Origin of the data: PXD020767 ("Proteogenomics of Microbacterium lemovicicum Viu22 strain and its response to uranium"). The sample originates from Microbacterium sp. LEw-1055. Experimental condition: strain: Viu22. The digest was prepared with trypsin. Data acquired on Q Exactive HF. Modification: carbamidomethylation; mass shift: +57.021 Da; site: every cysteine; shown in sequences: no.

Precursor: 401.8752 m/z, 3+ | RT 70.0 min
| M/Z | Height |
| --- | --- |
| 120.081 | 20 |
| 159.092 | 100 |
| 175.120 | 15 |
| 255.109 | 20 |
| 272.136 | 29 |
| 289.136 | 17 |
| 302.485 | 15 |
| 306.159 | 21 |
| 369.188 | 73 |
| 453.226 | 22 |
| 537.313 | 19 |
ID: DRPPVWFMR [almost certain]
Modified residues: none
Molecular formula: C56H82N16O12S
Calculated monoisotopic mass: 1202.6019 Da
Intensity explained: 90%
Observed mass: 1202.604 Da
Fragment annotation: imm. F (120.081) | imm. W (159.092) | y1 (175.120) | b2-NH3 (255.109) | b2 (272.136) | y2-NH3 (289.136) | y2 (306.159) | b3 (369.188) | y3 (453.226)